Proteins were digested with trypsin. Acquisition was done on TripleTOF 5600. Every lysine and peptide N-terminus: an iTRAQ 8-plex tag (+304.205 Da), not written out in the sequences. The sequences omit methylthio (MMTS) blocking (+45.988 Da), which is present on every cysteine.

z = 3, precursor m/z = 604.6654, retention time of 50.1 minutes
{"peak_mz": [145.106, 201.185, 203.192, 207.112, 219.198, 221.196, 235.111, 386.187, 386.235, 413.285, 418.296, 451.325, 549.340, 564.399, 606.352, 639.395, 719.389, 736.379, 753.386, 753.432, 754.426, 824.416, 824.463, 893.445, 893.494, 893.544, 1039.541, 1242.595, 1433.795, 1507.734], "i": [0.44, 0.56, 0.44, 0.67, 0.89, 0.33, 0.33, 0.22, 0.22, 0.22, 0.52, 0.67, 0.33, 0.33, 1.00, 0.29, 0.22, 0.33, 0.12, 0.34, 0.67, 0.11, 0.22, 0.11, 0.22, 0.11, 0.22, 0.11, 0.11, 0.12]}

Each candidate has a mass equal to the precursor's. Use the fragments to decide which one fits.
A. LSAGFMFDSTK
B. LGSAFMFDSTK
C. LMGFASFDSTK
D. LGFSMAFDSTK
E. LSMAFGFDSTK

Final answer: C, LMGFASFDSTK.

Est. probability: 0.99
Assigned peaks:
  418.296 b1
  451.325 y1
  549.340 b2
  606.352 b3
  639.395 y3
  753.432 b4
  754.426 y4
  824.463 b5
  893.494 b6-H2O
  1242.595 b9-H2O